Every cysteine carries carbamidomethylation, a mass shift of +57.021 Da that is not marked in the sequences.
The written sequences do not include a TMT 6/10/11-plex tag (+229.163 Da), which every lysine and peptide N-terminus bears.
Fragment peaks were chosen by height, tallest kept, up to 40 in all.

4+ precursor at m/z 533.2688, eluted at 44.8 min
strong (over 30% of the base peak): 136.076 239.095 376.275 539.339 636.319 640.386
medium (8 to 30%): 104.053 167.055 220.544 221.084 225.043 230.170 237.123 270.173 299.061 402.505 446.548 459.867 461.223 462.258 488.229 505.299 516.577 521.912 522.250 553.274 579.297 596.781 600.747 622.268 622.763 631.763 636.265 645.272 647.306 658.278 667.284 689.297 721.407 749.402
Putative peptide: YADGLTMADTAITYK with a calcium ion in place of two protons (+37.947 Da); the site is not settled
Reliability: tentative
Identified fragments:
y1: 376.275
y2: 539.339
y2^2+: 270.173
y3: 640.386
b3: 579.297
b4: 636.319
b5: 749.402
a5: 721.407
M immonium: 104.053
Y immonium: 136.076
cleaved tag: 230.170

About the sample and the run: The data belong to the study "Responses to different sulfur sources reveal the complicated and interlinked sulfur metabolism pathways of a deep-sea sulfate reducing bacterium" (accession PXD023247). The sample derives from Oceanidesulfovibrio marinus. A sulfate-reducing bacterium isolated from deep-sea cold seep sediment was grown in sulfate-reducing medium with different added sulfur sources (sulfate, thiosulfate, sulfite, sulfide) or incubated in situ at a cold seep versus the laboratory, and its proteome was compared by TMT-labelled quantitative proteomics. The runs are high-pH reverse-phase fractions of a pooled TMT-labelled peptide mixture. Sample details: run type: fraction series; strain: CS1; material: cells. Proteolytic enzyme: trypsin. Instrument: Q Exactive Plus (fragmentation by HCD).